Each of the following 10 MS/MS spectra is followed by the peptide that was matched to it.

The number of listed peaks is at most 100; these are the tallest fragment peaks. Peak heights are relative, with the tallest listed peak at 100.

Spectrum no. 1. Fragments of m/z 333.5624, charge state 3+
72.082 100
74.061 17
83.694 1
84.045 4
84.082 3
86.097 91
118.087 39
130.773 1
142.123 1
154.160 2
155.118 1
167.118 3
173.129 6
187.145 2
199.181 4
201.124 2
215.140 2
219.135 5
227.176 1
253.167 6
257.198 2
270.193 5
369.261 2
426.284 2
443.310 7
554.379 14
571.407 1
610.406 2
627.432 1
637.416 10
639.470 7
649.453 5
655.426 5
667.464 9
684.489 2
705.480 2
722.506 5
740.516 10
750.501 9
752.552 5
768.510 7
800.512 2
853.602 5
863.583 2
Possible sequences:
- IRVGKIITV [99%]
Modifications: none; Monoisotopic mass: 997.6648 Da; Intensity explained: 77%; Bonds covered: 7 of 8; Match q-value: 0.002; Source protein: Tyrosine--tRNA ligase, cytoplasmic (YARS1, P54577); Order taken from the database: I1-R2
Fragment assignments: {"y1": 118.087, "y2": 219.135, "b2": 270.193, "b3": 369.261, "b4": 426.284, "b5": 554.379, "b6": 667.464, "y2-H2O": 201.124, "b2-NH3": 253.167, "b6-H2O": 649.453, "b8-H2O": 863.583, "a6": 639.470, "int IT-CO": 187.145, "int II-CO": 199.181, "int IT": 215.140, "int II": 227.176, "imm. V": 72.082, "imm. T": 74.061, "imm. K-NH3": 84.082, "imm. L/I": 86.097}

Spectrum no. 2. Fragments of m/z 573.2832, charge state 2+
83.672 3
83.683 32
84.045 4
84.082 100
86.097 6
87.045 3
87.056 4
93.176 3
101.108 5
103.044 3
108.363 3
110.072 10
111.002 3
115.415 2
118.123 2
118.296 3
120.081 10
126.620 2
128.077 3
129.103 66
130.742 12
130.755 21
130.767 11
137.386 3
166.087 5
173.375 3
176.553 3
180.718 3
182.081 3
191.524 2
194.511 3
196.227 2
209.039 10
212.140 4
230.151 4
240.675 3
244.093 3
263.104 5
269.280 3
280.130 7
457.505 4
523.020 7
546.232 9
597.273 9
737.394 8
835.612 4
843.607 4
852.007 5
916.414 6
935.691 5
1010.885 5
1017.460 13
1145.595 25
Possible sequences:
- KTLEQHENF [99%]
Modifications: none; Monoisotopic mass: 1144.5513 Da; Intensity explained: 42%; Bonds covered: 6 of 8; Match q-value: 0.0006; Source protein: Ankyrin-1 (ANK1, P16157); Order taken from the database: L3-Q5
Fragment assignments: {"y1": 166.087, "y2": 280.130, "y4": 546.232, "y7": 916.414, "y8": 1017.460, "b2": 230.151, "b6": 737.394, "y2-NH3": 263.104, "b2-H2O": 212.140, "a1": 101.108, "imm. E-H2O": 84.045, "imm. K-NH3": 84.082, "imm. L/I": 86.097, "imm. N": 87.056, "imm. H": 110.072, "imm. F": 120.081}

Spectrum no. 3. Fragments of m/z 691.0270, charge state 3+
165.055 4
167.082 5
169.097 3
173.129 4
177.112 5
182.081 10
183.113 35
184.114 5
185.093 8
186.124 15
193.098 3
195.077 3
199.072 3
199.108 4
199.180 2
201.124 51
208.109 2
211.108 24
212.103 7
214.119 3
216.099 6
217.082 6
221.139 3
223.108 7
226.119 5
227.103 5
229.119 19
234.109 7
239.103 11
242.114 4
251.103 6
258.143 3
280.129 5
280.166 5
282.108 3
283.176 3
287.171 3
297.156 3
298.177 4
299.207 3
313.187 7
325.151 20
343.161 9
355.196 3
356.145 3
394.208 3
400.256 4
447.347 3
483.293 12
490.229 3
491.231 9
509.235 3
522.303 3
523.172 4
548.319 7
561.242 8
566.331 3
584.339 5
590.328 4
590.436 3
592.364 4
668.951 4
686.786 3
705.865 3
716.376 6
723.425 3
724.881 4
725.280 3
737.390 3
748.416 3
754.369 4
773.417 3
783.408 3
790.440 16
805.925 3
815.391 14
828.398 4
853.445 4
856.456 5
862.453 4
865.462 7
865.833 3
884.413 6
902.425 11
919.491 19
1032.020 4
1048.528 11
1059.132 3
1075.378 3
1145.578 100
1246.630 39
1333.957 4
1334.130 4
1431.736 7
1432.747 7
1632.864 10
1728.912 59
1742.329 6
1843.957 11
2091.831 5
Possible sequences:
- EVNPSLGKTPEEVTRTVNT [99%]
Modifications: none; Monoisotopic mass: 2070.0593 Da; Intensity explained: 61%; Bonds covered: 10 of 18; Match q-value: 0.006; Source protein: Arginase-1 (ARG1, P05089); Order taken from the database: E1-V2, P4-L6, G7-K8, V13-T14, R15-V17, N18-T19
Fragment assignments: {"y2": 234.109, "y5": 590.328, "y7": 790.440, "y8": 919.491, "y9": 1048.528, "y10": 1145.578, "y11": 1246.630, "y13": 1431.736, "y13^2": 716.376, "y16": 1728.912, "b2": 229.119, "b3": 343.161, "y2-H2O": 216.099, "y2-NH3": 217.082, "y7-NH3": 773.417, "y16-NH3^2": 856.456, "b2-H2O": 211.108, "b3-H2O": 325.151, "b5-H2O": 509.235, "a2": 201.124, "int PS-H2O": 167.082, "int PS": 185.093, "int GK": 186.124, "int TP": 199.108, "int NP": 212.103, "int VN": 214.119, "int PE": 227.103, "int SLG": 258.143, "int PSL-H2O": 280.166, "int GKT": 287.171, "int PSL": 298.177, "int LGK": 299.207, "int PSLG": 355.196, "int PEE": 356.145, "int LGKT": 400.256, "int PSLGK": 483.293, "int PSLGKT": 584.339, "y13 iso1": 1432.747}

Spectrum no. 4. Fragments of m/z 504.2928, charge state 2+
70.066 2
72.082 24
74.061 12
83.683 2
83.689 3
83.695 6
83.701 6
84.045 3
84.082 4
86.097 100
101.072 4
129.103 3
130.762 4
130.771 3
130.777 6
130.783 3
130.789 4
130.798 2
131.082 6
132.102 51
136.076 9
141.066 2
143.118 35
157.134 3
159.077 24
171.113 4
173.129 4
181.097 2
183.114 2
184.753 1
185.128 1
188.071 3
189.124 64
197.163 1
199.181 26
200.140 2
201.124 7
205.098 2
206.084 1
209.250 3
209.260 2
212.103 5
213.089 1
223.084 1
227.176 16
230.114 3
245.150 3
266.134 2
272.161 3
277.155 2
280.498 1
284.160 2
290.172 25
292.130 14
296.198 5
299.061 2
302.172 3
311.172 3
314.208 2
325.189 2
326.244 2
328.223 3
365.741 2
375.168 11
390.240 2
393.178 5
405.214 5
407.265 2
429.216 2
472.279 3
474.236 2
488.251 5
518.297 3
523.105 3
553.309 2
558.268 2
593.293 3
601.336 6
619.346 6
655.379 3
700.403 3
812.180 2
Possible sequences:
- ILYQTVTGL [99%]
Modifications: none; Monoisotopic mass: 1006.5699 Da; Intensity explained: 75%; Bonds covered: 7 of 8; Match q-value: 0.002; Source protein: Serine/threonine-protein kinase RIO1 (RIOK1, Q9BRS2); Order taken from the database: none
Fragment assignments: {"y1": 132.102, "y2": 189.124, "y3": 290.172, "b2": 227.176, "b3": 390.240, "b4": 518.297, "b5": 619.346, "y2-H2O": 171.113, "y3-H2O": 272.161, "y5-H2O": 472.279, "b5-H2O": 601.336, "b6-H2O": 700.403, "a2": 199.181, "int TG-CO": 131.082, "int TG-H2O": 141.066, "int TG": 159.077, "int TV-CO": 173.129, "int TV-H2O": 183.114, "int TV": 201.124, "int QT-H2O": 212.103, "int QT": 230.114, "int LY": 277.155, "int TVT-H2O": 284.160, "int YQ": 292.130, "int TVT": 302.172, "int YQT-H2O": 375.168, "int YQT": 393.178, "int LYQ": 405.214, "imm. V": 72.082, "imm. T": 74.061, "imm. Q-NH3": 84.045, "imm. L/I": 86.097, "imm. Q": 101.072, "imm. Y": 136.076}

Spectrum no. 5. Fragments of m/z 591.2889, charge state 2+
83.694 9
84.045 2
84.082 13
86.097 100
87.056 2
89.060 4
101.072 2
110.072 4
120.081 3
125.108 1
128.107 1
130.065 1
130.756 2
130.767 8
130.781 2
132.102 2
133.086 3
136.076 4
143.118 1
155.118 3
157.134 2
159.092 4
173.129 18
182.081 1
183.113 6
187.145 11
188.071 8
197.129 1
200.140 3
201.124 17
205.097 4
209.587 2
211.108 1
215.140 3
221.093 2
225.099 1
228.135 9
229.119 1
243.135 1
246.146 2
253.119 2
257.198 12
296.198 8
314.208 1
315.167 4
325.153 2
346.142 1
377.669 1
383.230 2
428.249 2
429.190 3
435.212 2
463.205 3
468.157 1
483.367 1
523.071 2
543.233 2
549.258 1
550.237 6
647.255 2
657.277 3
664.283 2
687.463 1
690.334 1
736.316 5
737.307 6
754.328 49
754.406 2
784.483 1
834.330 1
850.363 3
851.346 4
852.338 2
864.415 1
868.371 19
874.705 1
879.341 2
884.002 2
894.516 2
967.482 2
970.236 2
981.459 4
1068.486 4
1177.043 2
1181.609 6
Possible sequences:
- LSINPNNHSW [99%]
Modifications: none; Monoisotopic mass: 1180.5625 Da; Intensity explained: 66%; Bonds covered: 8 of 9; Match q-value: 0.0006; Source protein: Integrator complex subunit 8 (INTS8, Q75QN2); Order taken from the database: H8-S9
Fragment assignments: {"y1": 205.097, "y3": 429.190, "y4": 543.233, "y5": 657.277, "y6": 754.328, "y6^2": 377.669, "y7": 868.371, "y8": 981.459, "y9": 1068.486, "b2": 201.124, "b3": 314.208, "b4": 428.249, "y6-H2O": 736.316, "y6-NH3": 737.307, "y7-H2O": 850.363, "y7-NH3": 851.346, "b2-H2O": 183.113, "b3-H2O": 296.198, "a2": 173.129, "int IN-CO": 200.140, "int HS": 225.099, "int IN": 228.135, "int SIN": 315.167, "int PNNH": 463.205, "int PNNHS": 550.237, "imm. L/I": 86.097, "imm. N": 87.056, "imm. H": 110.072, "imm. W": 159.092}

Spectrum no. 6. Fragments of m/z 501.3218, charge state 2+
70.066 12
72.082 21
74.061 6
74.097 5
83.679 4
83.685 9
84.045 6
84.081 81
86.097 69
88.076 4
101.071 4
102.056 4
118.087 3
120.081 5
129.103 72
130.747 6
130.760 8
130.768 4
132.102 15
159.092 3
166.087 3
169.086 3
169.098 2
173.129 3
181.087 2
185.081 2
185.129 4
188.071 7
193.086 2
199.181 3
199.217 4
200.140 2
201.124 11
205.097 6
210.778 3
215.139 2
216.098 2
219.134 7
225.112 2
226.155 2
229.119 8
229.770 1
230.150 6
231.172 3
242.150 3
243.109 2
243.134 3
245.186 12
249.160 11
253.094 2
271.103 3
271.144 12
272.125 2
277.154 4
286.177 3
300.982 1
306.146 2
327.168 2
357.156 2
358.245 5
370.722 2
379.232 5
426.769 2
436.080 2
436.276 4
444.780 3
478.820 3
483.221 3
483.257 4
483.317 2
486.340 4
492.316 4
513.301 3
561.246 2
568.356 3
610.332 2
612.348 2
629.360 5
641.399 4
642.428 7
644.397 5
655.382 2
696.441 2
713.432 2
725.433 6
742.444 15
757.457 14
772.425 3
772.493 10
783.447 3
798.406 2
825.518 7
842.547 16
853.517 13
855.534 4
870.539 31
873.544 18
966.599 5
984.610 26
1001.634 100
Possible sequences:
- KTKKGVDLL [99%]
Modifications: none; Monoisotopic mass: 1000.6281 Da; Intensity explained: 53%; Bonds covered: 7 of 8; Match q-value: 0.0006; Source protein: Arf-GAP with SH3 domain, ANK repeat and PH domain-containing protein 1 (ASAP1, Q9ULH1); Order taken from the database: G5-V6
Fragment assignments: {"y1": 132.102, "y2": 245.186, "y6": 644.397, "y7": 772.493, "y8": 873.544, "b2": 230.150, "b3": 358.245, "b4": 486.340, "b6": 642.428, "b7": 757.457, "b7^2": 379.232, "b8": 870.539, "y8-H2O": 855.534, "b7-NH3^2": 370.722, "b8-NH3": 853.517, "b8-H2O^2": 426.769, "a8": 842.547, "p-H2O^2": 492.316, "p": 1001.634, "int GVD": 272.125, "imm. V": 72.082, "imm. T": 74.061, "imm. K-NH3": 84.081, "imm. L/I": 86.097}

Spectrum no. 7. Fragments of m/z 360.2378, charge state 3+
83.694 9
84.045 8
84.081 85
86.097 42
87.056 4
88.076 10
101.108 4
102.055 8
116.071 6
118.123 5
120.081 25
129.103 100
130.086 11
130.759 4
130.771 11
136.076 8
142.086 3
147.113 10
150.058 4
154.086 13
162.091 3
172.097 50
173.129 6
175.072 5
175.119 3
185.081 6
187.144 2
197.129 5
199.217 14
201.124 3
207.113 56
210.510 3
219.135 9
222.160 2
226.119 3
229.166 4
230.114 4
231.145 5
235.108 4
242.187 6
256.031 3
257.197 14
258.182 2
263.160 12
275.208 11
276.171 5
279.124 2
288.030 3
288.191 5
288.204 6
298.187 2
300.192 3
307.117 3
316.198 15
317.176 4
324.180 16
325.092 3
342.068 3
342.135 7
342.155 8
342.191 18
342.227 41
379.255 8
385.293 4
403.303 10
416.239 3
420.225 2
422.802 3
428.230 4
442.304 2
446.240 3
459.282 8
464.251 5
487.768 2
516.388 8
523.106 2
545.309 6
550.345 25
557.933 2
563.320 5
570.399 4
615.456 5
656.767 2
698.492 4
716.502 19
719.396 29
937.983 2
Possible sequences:
- SFKTVIKKK [99%]
Modifications: none; Monoisotopic mass: 1077.6910 Da; Intensity explained: 48%; Bonds covered: 7 of 8; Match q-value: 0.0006; Source protein: Coiled-coil domain-containing protein 15 (CCDC15, Q0P6D6); Order taken from the database: S1-F2
Fragment assignments: {"y1": 147.113, "y2": 275.208, "y3": 403.303, "y4": 516.388, "y5": 615.456, "y6": 716.502, "y7^2": 422.802, "b2": 235.108, "b4": 464.251, "b5": 563.320, "y1-H2O": 129.103, "y1-NH3": 130.086, "y2-H2O": 257.197, "y2-NH3": 258.182, "y3-H2O": 385.293, "y6-H2O": 698.492, "b4-H2O": 446.240, "b5-H2O": 545.309, "a2": 207.113, "int KTVI": 442.304, "imm. K-NH3": 84.081, "imm. L/I": 86.097, "imm. K": 101.108, "imm. F": 120.081}

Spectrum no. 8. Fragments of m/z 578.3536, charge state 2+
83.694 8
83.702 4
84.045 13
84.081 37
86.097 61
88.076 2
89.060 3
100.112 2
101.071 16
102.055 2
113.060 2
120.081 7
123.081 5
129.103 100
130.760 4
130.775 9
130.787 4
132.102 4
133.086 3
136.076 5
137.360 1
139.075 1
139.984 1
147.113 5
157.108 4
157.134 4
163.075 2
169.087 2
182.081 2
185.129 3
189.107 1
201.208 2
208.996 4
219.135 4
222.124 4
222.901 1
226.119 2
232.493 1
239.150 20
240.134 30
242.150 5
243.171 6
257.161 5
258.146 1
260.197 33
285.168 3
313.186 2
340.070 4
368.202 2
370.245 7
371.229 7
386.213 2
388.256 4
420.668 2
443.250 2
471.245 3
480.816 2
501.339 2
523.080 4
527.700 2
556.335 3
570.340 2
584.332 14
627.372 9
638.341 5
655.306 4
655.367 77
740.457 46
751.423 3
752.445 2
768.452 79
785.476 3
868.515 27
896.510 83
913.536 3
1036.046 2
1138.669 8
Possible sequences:
- RQWLAIQKL [99%]
Modifications: none; Monoisotopic mass: 1154.6924 Da; Intensity explained: 66%; Bonds covered: 7 of 8; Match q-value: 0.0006; Source protein: Protein AATF (AATF, Q9NY61); Order taken from the database: R1-Q2
Fragment assignments: {"y1": 132.102, "y2": 260.197, "y3": 388.256, "y4": 501.339, "b2": 285.168, "b3": 471.245, "b4": 584.332, "b5": 655.367, "b6": 768.452, "b7": 896.510, "y2-NH3": 243.171, "y3-H2O": 370.245, "y3-NH3": 371.229, "b5-NH3": 638.341, "b6-NH3": 751.423, "a3": 443.250, "a4": 556.335, "a5": 627.372, "a6": 740.457, "a7": 868.515, "int LA-CO": 157.134, "int LA": 185.129, "int IQ": 242.150, "int QK": 257.161, "int AIQ": 313.186, "imm. Q-NH3": 84.045, "imm. K-NH3": 84.081, "imm. L/I": 86.097, "imm. Q": 101.071}

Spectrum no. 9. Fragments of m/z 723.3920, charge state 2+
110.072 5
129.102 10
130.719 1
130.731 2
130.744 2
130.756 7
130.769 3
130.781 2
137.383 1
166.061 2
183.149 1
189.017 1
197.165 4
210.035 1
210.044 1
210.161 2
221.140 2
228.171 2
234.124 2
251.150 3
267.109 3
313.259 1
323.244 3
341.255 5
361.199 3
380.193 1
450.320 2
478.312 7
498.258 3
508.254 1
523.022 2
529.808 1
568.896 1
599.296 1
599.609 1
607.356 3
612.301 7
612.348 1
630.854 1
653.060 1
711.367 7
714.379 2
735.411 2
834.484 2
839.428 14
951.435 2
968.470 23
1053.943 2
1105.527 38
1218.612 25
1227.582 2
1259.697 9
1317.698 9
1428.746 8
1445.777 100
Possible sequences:
- KVIHEQVNHRW [99%]
Modifications: none; Monoisotopic mass: 1444.7688 Da; Intensity explained: 76%; Bonds covered: 8 of 10; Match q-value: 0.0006; Source protein: DNA topoisomerase 2-alpha (TOP2A, P11388); Order taken from the database: K1-V2, R10-W11
Fragment assignments: {"y2": 361.199, "y3": 498.258, "y4": 612.301, "y5": 711.367, "y6": 839.428, "y7": 968.470, "y8": 1105.527, "y9": 1218.612, "b2": 228.171, "b3": 341.255, "b4": 478.312, "b5": 607.356, "b6": 735.411, "b7": 834.484, "y7-NH3": 951.435, "b2-H2O": 210.161, "b3-H2O": 323.244, "b10-H2O^2": 612.348, "a3": 313.259, "a4": 450.320, "p": 1445.777, "int IH": 251.150, "int HE": 267.109, "int IHE": 380.193, "int IHEQ": 508.254, "imm. H": 110.072}

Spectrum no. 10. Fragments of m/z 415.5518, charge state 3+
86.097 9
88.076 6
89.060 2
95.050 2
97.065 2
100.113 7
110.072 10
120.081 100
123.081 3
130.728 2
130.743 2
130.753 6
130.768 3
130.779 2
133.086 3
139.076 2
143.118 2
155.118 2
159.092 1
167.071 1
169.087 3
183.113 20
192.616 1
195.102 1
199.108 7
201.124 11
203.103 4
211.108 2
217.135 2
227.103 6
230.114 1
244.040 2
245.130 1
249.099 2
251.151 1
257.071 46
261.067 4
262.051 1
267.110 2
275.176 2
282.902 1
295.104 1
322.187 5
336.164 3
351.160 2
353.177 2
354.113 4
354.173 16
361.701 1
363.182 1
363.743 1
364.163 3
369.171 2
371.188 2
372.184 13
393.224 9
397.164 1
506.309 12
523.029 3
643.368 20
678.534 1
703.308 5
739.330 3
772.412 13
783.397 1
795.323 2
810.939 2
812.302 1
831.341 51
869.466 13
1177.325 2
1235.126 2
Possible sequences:
- EVFPEHLARF [99%]
Modifications: none; Monoisotopic mass: 1243.6350 Da; Intensity explained: 47%; Bonds covered: 6 of 9; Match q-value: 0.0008; Source protein: Serine/threonine-protein kinase LATS2 (LATS2, Q9NRM7); Order taken from the database: E1-F3, R9-F10
Fragment assignments: {"y2": 322.187, "y3": 393.224, "y4": 506.309, "y5": 643.368, "y6": 772.412, "y7": 869.466, "b2-H2O": 211.108, "a2": 201.124, "int PE-CO": 199.108, "int FP-CO": 217.135, "int PE": 227.103, "int FP": 245.130, "int EH-H2O": 249.099, "int HL": 251.151, "int EH": 267.110, "int PEH": 364.163, "imm. L/I": 86.097, "imm. H": 110.072, "imm. F": 120.081}

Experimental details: Sample from Homo sapiens. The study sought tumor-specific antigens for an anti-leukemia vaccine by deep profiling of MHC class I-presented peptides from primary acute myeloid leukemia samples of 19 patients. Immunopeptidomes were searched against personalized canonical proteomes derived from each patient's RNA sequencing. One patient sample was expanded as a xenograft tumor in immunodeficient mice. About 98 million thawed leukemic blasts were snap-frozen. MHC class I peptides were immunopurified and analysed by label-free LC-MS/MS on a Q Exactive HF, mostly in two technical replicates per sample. Data were acquired on peptides that had not been treated with a protease. What were the spectra measured on? Q Exactive HF.